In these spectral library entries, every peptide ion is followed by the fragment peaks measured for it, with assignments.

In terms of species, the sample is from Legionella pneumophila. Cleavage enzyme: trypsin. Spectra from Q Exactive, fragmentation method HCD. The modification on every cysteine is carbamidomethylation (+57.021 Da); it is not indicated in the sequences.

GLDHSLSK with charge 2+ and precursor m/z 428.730
101.071, int 3
102.055, int 5
110.072, int 26 "imm(H)"
129.102, int 46 "y_1-H2O"
130.086, int 29 "y_1-NH3"
136.076, int 4
143.118, int 100 "a_2"
147.113, int 30 "y_1"
149.045, int 9
157.134, int 3
159.077, int 4
167.056, int 13
171.113, int 25 "b_2"
171.149, int 3
175.119, int 8
187.144, int 5
198.124, int 3
199.108, int 5
213.168, int 18
216.134, int 7 "y_2-H2O"
225.043, int 3
225.098, int 10 "internal HS"
234.145, int 21 "y_2"
253.093, int 12 "internal DH"
277.158, int 3 "y_5-H2O++"
286.140, int 4 "b_3"
286.164, int 8 "y_5++"
298.163, int 4
302.366, int 11
304.161, int 5
322.114, int 5 "internal DHS-H2O"
340.125, int 8 "internal DHS"
341.017, int 11
342.997, int 4
343.677, int 15 "y_6++"
347.229, int 6 "y_3"
359.029, int 91
395.203, int 8 "a_4"
400.219, int 7 "y_7++"
407.204, int 3
416.251, int 3 "y_4-H2O"
419.725, int 6 "precursor-H2O++"
423.198, int 8 "b_4"
425.214, int 3 "internal HSLS"
434.261, int 22 "y_4"
435.199, int 9
453.209, int 6 "internal LDHS"
492.220, int 7 "b_5-H2O"
510.231, int 11 "b_5"
522.231, int 5
540.242, int 5
553.310, int 6 "y_5-H2O"
571.320, int 24 "y_5"
595.320, int 4 "a_6"
605.306, int 7 "b_6-H2O"
623.315, int 9 "b_6"
668.337, int 8 "y_6-H2O"
673.328, int 3
674.326, int 3
682.352, int 3 "a_7"
686.348, int 46 "y_6"
692.338, int 6 "b_7-H2O"
710.347, int 7 "b_7"
728.358, int 3
Posterior probability: 99%

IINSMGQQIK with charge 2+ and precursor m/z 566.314
100.604, int 3
101.071, int 4 "imm(Q)"
110.072, int 4
129.102, int 7 "y_1-H2O"
130.086, int 4 "y_1-NH3"
136.076, int 4
147.113, int 8 "y_1"
157.134, int 24
171.149, int 5
173.092, int 15
174.088, int 4 "internal NS-CO"
175.119, int 4
182.081, int 19
185.129, int 38
187.144, int 3
199.144, int 3
199.181, int 100 "a_2"
201.087, int 72
202.082, int 5 "internal NS"
215.139, int 7
227.175, int 26 "b_2"
228.134, int 5 "internal IN"
229.118, int 2
229.155, int 4
243.134, int 5
247.108, int 3
256.166, int 33
260.197, int 3 "y_2"
272.124, int 4
279.134, int 12
293.113, int 37
302.362, int 17
311.124, int 6
314.146, int 3 "internal GQQ"
314.171, int 4
315.166, int 2 "internal INS"
341.218, int 5 "b_3"
342.166, int 4
357.213, int 8
364.150, int 6
370.245, int 3 "y_3-H2O"
371.229, int 4 "y_3-NH3"
382.161, int 10
385.208, int 13
388.255, int 7 "y_3"
410.240, int 3 "b_4-H2O"
505.229, int 3
516.314, int 2 "y_4"
518.203, int 3
573.336, int 25 "y_5"
629.235, int 4
646.261, int 5
674.347, int 3
704.376, int 14 "y_6"
759.345, int 3
791.408, int 28 "y_7"
835.371, int 3
853.380, int 2
887.441, int 4 "y_8-H2O"
888.426, int 12 "y_8-NH3"
888.481, int 3
905.451, int 76 "y_8"
1001.507, int 3 "y_9-NH3"
1018.536, int 9 "y_9"
Posterior probability: 99%

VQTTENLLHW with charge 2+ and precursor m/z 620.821
101.071, int 7 "imm(Q)"
110.072, int 41 "imm(H)"
117.103, int 53
120.081, int 24
123.081, int 8
129.102, int 16
130.065, int 7
132.102, int 8
136.076, int 27
147.113, int 7
159.092, int 13 "imm(W)"
166.086, int 8
175.119, int 9
182.081, int 11
187.071, int 7
187.144, int 10
188.071, int 11
189.087, int 17
194.081, int 14
197.128, int 15
199.181, int 28
200.139, int 8 "a_2"
205.097, int 6 "y_1"
207.113, int 11
211.108, int 35 "b_2-NH3"
212.476, int 36
215.139, int 22
225.124, int 6
227.175, int 24
228.134, int 70 "b_2"
230.114, int 23
235.108, int 6
242.150, int 17
243.134, int 9
251.150, int 11
263.139, int 27
272.176, int 24
288.203, int 8
296.197, int 7
300.171, int 14
301.174, int 17
302.357, int 12
302.369, int 14
319.177, int 7
324.146, int 14 "y_2-H2O"
329.182, int 10 "b_3"
342.156, int 100 "y_2"
343.198, int 6
435.271, int 10
455.241, int 16 "y_3"
550.299, int 27
559.273, int 7 "b_5"
637.346, int 18
649.367, int 15
682.367, int 13 "y_5"
708.367, int 7
781.421, int 7
809.416, int 17
811.410, int 13 "y_6"
912.458, int 16 "y_7"
995.496, int 6 "y_8-H2O"
999.622, int 7
1013.506, int 58 "y_8"
1124.542, int 6 "y_9-NH3"
Posterior probability: 99%

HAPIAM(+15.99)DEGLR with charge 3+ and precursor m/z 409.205
102.055, int 17 "imm(E)"
110.072, int 62 "imm(H)"
115.087, int 6
116.071, int 5
129.102, int 8
136.076, int 8
138.055, int 15
147.113, int 6
155.082, int 12
156.077, int 12
158.093, int 12 "y_1-NH3"
173.092, int 11
175.119, int 45 "y_1"
181.108, int 24 "a_2"
183.076, int 6
183.149, int 40 "internal PI-CO"
196.126, int 21
199.071, int 5
209.103, int 100 "b_2"
211.144, int 16 "internal PI"
212.893, int 17
212.901, int 10
212.907, int 12
212.912, int 10
215.139, int 5
217.082, int 6 "internal DE-CO"
245.077, int 5 "internal DE"
263.070, int 7 "internal M(+15.99)D"
282.181, int 10 "internal API"
295.674, int 5
302.098, int 6 "internal DEG"
302.361, int 20
308.656, int 15
310.187, int 5
323.183, int 6
327.664, int 5
328.198, int 5 "y_3-NH3"
336.669, int 6
341.218, int 5
344.675, int 8
345.224, int 78 "y_3"
372.187, int 8
387.872, int 9 "precursor-CH4SO+++"
389.251, int 5
391.245, int 15 "a_4"
419.240, int 74 "b_4"
421.219, int 5
432.220, int 5
456.256, int 17 "y_4-H2O"
462.282, int 9 "a_5"
474.267, int 52 "y_4"
490.277, int 99 "b_5"
505.255, int 6
519.253, int 14
554.257, int 8
571.284, int 9 "y_5-H2O"
589.294, int 96 "y_5"
599.279, int 7
606.303, int 41
616.306, int 11
672.332, int 23 "y_6-CH4SO"
719.387, int 17
736.330, int 14 "y_6"
743.370, int 7 "y_7-CH4SO"
Posterior probability: 99%